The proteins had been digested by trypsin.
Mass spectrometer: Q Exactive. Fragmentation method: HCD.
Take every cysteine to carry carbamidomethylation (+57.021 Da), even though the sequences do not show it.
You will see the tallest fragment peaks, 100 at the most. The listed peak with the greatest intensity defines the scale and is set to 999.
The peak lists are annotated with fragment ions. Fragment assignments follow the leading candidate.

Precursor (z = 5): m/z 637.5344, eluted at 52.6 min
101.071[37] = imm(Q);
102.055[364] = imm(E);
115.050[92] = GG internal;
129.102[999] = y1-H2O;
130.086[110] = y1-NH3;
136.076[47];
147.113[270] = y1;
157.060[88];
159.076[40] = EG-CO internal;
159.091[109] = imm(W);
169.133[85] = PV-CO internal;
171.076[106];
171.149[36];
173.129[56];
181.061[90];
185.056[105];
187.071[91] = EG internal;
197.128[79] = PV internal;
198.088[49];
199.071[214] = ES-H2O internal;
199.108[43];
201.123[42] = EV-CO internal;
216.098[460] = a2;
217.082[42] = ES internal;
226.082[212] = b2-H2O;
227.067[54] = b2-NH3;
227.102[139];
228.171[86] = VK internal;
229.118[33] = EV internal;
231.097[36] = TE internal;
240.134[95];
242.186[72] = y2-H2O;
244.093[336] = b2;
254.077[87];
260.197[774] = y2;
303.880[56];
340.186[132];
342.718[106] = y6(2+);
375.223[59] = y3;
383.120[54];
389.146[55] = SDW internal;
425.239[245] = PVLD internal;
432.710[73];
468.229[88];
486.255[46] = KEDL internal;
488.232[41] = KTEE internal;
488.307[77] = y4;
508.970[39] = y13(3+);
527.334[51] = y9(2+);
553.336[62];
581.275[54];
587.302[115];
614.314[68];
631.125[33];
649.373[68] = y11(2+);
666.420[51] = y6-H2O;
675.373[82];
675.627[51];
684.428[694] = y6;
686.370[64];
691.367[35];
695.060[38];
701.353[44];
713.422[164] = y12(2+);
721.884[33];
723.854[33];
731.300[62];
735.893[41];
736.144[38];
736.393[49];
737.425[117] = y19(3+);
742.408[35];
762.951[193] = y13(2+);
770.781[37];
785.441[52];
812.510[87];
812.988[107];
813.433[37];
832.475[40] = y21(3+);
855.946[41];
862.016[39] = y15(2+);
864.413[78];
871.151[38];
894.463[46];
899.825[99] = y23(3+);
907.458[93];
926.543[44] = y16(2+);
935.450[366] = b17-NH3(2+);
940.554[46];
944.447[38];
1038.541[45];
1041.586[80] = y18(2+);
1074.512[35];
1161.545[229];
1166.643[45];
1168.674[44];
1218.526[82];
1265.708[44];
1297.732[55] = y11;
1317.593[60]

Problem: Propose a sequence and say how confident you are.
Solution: NEGGESDWVKTEEVVVKEDLQKPVLDLK [99%]